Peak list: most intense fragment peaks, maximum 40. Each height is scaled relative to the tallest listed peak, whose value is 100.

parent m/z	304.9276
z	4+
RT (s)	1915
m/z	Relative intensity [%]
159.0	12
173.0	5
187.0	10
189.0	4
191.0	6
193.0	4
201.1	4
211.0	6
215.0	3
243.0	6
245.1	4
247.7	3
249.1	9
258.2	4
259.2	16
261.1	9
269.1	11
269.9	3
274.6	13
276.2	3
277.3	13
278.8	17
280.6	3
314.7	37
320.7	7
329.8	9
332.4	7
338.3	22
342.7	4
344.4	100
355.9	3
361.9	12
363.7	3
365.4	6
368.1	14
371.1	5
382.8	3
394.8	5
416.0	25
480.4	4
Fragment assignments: 189.0 y2 +VA, 416.0 y8^2, 344.4 y10^3 +AE, 368.1 y11^3 +A, 187.0 b2 +DA, 258.2 b3 +A, 314.7 y9-H2O^3, 159.0 a2 or y3^2
First choice: DAAETVKGKKVA
Probability: 0.99
Elemental formula: C52H93N15O18 | Calculated monoisotopic mass: 1215.6823 Da | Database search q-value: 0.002 | Protein: Homoaconitase, mitochondrial (lys2, Q9UT74) | Measured neutral mass: 1215.681 Da

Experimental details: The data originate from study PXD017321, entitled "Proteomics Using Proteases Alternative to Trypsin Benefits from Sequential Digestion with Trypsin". Taxon: Schizosaccharomyces pombe OY26. Sample details: strain: oy26; material: whole cell lysate; extract: in-gel digest with AspN. Digested with Asp-N. Instrument used: LTQ Orbitrap Elite. Fragmentation used: CID. Fragment tolerance: 0.5 m/z.